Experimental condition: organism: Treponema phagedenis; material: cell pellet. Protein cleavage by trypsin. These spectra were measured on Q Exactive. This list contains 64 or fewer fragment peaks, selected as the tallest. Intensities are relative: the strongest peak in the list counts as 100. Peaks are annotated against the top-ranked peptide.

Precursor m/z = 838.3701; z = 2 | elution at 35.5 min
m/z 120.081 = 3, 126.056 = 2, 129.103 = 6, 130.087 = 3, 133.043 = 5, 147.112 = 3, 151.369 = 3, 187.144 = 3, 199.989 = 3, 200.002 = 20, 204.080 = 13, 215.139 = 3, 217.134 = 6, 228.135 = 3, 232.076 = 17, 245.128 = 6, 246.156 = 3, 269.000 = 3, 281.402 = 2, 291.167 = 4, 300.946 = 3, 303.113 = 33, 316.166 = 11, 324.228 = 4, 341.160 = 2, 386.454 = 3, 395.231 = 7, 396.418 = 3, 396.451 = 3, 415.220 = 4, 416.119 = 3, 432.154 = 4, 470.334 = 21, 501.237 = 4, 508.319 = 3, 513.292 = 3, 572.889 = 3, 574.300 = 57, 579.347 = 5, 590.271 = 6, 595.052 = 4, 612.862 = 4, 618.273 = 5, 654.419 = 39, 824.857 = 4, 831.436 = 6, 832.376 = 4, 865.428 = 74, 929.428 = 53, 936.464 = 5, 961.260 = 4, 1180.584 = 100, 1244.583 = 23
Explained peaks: [(120.081, "Imm-F"), (133.043, "a1"), (204.080, "a2"), (232.076, "b2"), (303.113, "b3"), (316.166, "internal PFA"), (432.154, "b4"), (590.271, "y5"), (832.376, "y8"), (865.428, "y9-CH4SO"), (929.428, "y9"), (936.464, "y10-CH4SO"), (1180.584, "y12-CH4SO"), (1244.583, "y12")]
Best candidate: C(+57.02)AAEPFAPGANPM(+15.99)NGR (highly likely, 90%)
Mods: carbamidomethylation on C1 and oxidation on M13
Matched intensity: 57%
Bond coverage: 6 of 15
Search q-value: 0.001
Source protein: Formate acetyltransferase (pflB, A0AAE6IX37)
Location: 615-630
Precursor neutral mass: 1674.726 Da
Residues whose order the peaks leave open: C1-A2, P5-A7, G9-N11, P12-R16